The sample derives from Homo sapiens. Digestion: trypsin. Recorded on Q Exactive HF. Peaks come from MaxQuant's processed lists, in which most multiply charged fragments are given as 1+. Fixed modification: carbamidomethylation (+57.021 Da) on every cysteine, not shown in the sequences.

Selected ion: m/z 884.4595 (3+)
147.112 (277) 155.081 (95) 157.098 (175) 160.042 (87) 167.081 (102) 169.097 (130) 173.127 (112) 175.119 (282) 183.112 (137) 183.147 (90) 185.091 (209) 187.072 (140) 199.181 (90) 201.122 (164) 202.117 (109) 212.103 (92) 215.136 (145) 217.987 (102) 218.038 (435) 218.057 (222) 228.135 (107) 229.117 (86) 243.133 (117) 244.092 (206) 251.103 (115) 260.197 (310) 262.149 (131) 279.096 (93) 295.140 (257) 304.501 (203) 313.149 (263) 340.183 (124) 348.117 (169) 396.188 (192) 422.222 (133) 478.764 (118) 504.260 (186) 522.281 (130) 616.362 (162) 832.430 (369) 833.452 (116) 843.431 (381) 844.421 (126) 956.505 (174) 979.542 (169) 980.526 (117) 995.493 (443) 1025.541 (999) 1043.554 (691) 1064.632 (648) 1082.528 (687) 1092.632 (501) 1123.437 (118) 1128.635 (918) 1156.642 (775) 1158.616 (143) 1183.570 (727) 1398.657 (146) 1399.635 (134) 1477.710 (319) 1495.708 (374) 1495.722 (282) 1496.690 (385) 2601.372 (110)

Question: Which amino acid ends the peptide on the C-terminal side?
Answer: The residue is lysine (K).

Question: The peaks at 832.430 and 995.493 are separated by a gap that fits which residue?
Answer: Here the gap is 163.063, a match for tyrosine (Y) with its residue mass of 163.063.

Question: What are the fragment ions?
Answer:
* 1025.541 = b9-H2O
* 1128.635 = a10
* 1156.642 = b10
* 1183.570 = y10
* 1043.554 = b9
* 1082.528 = y9
* 1092.632 = b10-CH4SO
* 995.493 = y8
* 843.431 = b7
* 832.430 = y7
* 1477.710 = y13-H2O
* 260.197 = y2
* 1495.722 = y13
* 147.112 = y1
* 313.149 = internal-PSQ
* 295.140 = internal-PSQ-H2O
* 185.091 = internal-PS
* 244.092 = internal-EN
* 504.260 = b4
* 157.098 = internal-PS-CO
* 956.505 = b8
* 201.122 = internal-LS
* 616.362 = y5
* 1398.657 = y12
* 215.136 = internal-LE-CO
* 183.112 = internal-LS-H2O
* 422.222 = b7^2+
* 522.281 = b9^2+
* 340.183 = internal-PLE
* 478.764 = b8^2+
* 243.133 = internal-LE
* 251.103 = internal-SY
* 173.127 = internal-LS-CO
* 167.081 = internal-PS-H2O

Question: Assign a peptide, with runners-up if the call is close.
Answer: SM(+15.99)LRPLELSLPSQTSYSENEILK, 98%